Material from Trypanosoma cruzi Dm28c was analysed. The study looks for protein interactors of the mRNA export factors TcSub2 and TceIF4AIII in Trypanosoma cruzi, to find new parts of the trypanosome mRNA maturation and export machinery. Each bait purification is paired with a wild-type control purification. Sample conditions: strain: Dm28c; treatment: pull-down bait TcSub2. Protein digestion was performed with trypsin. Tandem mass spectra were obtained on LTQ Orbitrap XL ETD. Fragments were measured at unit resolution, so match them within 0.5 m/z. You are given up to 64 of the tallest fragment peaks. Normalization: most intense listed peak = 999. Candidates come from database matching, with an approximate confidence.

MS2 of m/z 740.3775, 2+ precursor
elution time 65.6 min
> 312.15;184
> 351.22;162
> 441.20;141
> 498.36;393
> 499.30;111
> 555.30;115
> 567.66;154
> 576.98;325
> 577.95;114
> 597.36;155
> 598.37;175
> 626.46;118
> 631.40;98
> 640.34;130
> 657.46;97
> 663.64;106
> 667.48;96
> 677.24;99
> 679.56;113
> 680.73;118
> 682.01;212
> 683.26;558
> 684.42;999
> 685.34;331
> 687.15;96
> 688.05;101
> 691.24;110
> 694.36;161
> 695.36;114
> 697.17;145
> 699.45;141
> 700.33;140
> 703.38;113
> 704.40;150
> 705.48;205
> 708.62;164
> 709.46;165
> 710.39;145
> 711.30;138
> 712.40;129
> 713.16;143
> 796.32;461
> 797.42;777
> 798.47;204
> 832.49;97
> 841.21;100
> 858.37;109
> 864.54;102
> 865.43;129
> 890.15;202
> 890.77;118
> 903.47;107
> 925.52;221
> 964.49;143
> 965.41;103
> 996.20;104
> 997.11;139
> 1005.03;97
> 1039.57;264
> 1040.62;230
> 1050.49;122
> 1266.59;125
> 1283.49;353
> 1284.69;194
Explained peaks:
351.22	y3
498.36	y4
597.36	y5
684.42	y6
797.42	y7
925.52	y8
1039.57	y9
1283.49	y11
312.15	b3
441.20	b4
555.30	b5
683.26	b6
796.32	b7
1266.59	y11-NH3
865.43	b8-H2O
964.49	b9-H2O
499.30	y4 isotope
685.34	y6 isotope
798.47	y7 isotope
965.41	b9-H2O isotope
1284.69	y11 isotope
Possible peptides:
1. [+26.0157]-VADENQISVFGFK (high)
Calculated monoisotopic mass: 1478.7405 Da
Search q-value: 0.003
Protein match: 40S ribosomal protein S24 (Tc00.1047053507681.150, Q4DW38)
Neutral mass: 1478.740 Da